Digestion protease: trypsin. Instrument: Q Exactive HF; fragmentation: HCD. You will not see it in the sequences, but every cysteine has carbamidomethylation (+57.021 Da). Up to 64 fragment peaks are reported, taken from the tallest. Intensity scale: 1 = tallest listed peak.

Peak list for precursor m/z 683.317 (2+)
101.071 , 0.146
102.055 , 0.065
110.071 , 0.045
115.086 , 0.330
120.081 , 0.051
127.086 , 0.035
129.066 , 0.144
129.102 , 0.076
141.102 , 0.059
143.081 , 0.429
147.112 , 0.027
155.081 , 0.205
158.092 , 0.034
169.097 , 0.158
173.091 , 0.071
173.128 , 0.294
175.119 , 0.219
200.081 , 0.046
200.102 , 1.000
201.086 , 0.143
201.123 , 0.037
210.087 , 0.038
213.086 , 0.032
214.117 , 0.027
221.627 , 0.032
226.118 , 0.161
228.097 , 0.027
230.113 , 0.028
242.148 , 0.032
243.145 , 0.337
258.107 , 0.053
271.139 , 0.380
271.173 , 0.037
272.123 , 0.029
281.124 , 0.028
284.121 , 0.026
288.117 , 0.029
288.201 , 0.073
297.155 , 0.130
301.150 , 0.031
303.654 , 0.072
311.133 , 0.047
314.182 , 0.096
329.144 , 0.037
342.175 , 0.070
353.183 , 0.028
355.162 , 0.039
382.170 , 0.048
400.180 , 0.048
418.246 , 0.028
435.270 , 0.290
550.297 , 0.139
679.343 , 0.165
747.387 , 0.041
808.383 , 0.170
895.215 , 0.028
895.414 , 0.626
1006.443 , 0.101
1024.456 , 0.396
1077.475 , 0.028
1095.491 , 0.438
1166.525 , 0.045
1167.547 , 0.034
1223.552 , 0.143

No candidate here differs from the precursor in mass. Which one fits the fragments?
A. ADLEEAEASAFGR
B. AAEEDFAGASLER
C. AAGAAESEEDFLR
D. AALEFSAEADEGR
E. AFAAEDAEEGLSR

Best fit: C

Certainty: confident, 99%
Ion assignments: b3 = 200.102, y7 = 895.414, y9 = 1095.491, b2 = 143.081, y8 = 1024.456, b4 = 271.139, a4 = 243.145, a2 = 115.086, y3 = 435.270, y1 = 175.119, y6 = 808.383, y5 = 679.343, AG-28 internal = 101.071, AG internal = 129.066, y11 = 1223.552, AE internal = 201.086, y4 = 550.297, y8-18 = 1006.443, a5 = 314.182, y2 = 288.201, AE-28 internal = 173.091, b5 = 342.175, imm. E = 102.055, imm. F = 120.081, y10 = 1166.525, y2-17 = 271.173, GAAE internal = 329.144, y1-17 = 158.092, AAE internal = 272.123, AES internal = 288.117, y9-18 = 1077.475, y3-17 = 418.246